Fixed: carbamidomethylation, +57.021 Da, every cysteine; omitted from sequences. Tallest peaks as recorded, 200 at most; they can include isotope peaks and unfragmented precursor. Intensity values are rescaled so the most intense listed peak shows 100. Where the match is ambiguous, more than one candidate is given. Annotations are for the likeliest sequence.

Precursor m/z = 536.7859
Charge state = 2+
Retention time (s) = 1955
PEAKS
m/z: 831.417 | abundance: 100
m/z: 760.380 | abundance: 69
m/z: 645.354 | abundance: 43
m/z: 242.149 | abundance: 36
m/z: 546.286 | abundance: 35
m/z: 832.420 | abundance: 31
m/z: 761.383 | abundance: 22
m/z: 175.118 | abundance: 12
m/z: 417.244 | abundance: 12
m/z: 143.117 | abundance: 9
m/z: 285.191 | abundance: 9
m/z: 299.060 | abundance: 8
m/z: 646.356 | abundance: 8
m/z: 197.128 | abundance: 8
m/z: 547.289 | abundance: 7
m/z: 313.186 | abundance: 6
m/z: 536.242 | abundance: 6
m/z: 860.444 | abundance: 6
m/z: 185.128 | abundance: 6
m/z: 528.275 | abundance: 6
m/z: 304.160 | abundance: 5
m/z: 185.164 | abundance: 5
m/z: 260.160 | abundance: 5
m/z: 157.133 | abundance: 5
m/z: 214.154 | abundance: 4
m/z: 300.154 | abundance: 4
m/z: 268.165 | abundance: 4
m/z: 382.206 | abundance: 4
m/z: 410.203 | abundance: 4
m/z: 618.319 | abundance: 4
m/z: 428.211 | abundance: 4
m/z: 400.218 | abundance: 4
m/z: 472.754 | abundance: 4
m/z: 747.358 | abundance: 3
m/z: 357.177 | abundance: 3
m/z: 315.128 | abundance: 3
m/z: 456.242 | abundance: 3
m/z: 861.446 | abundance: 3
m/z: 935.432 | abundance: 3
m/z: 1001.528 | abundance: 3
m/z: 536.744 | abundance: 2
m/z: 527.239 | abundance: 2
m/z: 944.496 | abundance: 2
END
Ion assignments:
ion	m/z
y1+	175.118
y2+	304.160
y3+	417.244
y4+	546.286
y5+	645.354
y6+	760.380
y7+	831.417
y8+	944.496
y8++	472.754
y9+	1001.528
b3+	242.149
b4+	313.186
b5+	428.211
y3-NH3+	400.218
b5-H2O+	410.203
a3+	214.154
a4+	285.191
p-NH3++	528.275
internal IA-CO	157.133
internal IA	185.128
internal IAD	300.154
internal GIAD	357.177
y4+ isotope	547.289
y5+ isotope	646.356
y6+ isotope	761.383
y7+ isotope	832.420
Putative IDs:
1) AGIADVEIER [0.99]
Precursor mass error: +1.1 ppm | Cleavages seen: 9 of 9 | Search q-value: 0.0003 | Precursor neutral mass: 1071.557 Da | Residues whose order the peaks leave open: none

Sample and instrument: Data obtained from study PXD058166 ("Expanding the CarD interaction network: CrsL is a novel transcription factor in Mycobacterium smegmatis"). Taxonomy: Mycolicibacterium smegmatis. The sample: material: cells; genotype: ApeB-FLAG; treatment: anhydrotetracycline induction; dose: 10 ng/mL anhydrotetracycline; time: exponential phase (6 h); medium: Middlebrook 7H9 with 0.2% glycerol and 0.05% Tween 80; extract: anti-FLAG immunoprecipitation eluate. The protein sample was treated with trypsin for digestion. Setup: Orbitrap Fusion Lumos, HCD.